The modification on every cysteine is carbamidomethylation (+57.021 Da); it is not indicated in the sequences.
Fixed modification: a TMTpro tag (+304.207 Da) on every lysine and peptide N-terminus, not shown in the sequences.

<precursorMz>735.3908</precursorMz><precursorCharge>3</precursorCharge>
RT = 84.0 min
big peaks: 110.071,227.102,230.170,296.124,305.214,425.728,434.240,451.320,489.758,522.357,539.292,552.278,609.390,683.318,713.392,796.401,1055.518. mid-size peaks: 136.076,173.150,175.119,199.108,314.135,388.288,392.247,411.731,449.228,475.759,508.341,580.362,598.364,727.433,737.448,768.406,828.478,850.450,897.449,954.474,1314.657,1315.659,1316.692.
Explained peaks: 451.32 y1, 305.21 intact tag, 609.39 y3, 683.32 b3, 796.40 b4, 296.12 int PES-H2O, 522.36 y2, 552.28 b2, 1055.52 b7, 737.45 y4, 314.14 int PES, 954.47 b6, 897.45 b5, 392.25 b1, 768.41 a4
Putative peptide: SCMLTGTPESVQSAK
Est. probability: 99%
Alternative assignments: -
Molecular formula: C80[13C]14H160N20[15N]4O31S2
Error: +1.4 ppm
Source protein: Far upstream element-binding protein 1 (FUBP1, Q96AE4)
Protein positions: 147-161
Observed mass: 2203.151 Da
Stretches of unproven order: P8-V11

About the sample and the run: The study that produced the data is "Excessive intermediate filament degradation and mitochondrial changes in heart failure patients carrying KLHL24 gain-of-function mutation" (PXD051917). Sample: Homo sapiens. Enzyme: trypsin. The fragmentation method was HCD, and the measurements were made on Orbitrap Exploris 480.